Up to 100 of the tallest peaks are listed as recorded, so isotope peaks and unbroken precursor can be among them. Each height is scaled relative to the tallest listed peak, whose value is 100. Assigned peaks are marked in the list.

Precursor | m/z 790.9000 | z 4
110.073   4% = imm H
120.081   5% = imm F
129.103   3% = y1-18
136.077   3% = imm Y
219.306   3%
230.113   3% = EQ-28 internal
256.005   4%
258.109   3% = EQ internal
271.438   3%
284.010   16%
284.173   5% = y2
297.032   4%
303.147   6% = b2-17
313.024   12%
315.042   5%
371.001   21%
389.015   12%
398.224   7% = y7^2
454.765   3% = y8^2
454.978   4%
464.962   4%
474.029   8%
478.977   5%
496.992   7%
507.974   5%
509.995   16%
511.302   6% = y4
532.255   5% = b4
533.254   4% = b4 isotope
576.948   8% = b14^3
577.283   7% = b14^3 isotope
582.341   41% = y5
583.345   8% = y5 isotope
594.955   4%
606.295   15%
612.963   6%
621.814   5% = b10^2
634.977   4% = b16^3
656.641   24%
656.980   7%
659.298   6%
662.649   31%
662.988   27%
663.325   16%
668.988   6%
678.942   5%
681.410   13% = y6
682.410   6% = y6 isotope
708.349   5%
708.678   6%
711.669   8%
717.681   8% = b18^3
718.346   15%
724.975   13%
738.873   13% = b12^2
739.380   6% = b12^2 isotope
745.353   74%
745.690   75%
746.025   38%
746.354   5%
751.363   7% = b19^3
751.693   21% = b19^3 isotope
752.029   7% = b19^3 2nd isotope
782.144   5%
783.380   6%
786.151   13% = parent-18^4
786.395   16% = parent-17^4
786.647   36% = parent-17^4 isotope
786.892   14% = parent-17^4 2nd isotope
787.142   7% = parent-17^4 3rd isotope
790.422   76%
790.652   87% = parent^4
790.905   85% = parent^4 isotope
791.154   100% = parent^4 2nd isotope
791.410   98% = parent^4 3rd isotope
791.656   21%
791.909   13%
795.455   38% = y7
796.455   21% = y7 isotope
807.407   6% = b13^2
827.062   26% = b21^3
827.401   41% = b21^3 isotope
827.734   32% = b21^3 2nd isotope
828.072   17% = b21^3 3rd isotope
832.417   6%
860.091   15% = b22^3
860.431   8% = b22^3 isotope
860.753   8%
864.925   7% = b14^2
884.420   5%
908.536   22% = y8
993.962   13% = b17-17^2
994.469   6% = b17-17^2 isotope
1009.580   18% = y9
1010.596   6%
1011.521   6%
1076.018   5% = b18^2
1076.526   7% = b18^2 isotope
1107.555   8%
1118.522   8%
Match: YRPDEQPSLRPHHDSSTFTLNVALNHK with an M+1 precursor, probability 0.90
Mods: none
Elemental formula: C138H211N43O43
Calculated mass: 3158.5646 Da
Matched intensity: 58%
Precursor neutral mass: 3159.571 Da (M+1 peak)

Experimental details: Organism: Homo sapiens. Protein digestion was performed with trypsin. How were the ions fragmented? By HCD.